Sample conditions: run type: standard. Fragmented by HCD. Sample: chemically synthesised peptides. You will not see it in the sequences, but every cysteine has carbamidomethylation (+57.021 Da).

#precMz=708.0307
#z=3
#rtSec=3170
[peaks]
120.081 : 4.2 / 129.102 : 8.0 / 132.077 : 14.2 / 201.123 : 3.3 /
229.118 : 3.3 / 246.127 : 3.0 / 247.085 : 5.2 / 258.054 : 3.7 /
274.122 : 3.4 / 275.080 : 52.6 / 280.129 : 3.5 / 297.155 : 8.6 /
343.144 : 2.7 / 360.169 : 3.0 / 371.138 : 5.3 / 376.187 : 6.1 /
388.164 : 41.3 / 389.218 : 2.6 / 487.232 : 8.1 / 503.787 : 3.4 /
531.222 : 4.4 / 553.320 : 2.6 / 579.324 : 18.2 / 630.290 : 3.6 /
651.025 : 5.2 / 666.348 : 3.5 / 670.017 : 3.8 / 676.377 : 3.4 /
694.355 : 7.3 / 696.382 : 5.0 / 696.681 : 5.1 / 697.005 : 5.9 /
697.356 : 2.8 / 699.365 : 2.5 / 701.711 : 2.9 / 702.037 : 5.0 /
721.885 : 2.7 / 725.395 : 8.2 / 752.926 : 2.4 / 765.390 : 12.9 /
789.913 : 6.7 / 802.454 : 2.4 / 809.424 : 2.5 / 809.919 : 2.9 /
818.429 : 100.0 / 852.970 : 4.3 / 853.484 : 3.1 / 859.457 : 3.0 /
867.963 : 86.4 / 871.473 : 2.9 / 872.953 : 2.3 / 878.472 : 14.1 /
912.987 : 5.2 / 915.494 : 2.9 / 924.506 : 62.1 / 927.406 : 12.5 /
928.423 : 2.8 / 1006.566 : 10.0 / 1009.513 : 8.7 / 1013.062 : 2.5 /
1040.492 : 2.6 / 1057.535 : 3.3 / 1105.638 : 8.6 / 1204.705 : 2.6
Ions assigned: 579.324 y5; 694.355 y6 +D; 765.390 y7 +A; 878.472 y8 +I; 1006.566 y9 +K; 503.787 y9^2+; 1105.638 y10 +V; 553.320 y10^2+; 1204.705 y11 +V; 725.395 y13^2+ +NM; 789.913 y14^2+ +E; 818.429 y15^2+ +G; 867.963 y16^2+ +V; 924.506 y17^2+ +L; 670.017 y18^3+ +C; 275.080 b2 +NC; 388.164 b3 +L; 487.232 b4 +V; 809.424 y15-18^2+; 809.919 y15-17^2+; 859.457 y16-17^2+; 915.494 y17-18^2+; 258.054 b2-17; 371.138 b3-17; 247.085 a2; 360.169 a3; 201.123 internal LS; 246.127 internal CL-28; 274.122 internal CL; 120.081 Imm-F
Best hit: NCLVGENMVVKIADFGLSR (99%)
Mods: only the fixed ones
Formula: C91H152N26O28S2
Monoisotopic mass: 2121.0711 Da
Error: -0.4 ppm
Bond coverage: 13 of 18
Residues whose order the peaks leave open: N7-M8, F15-R19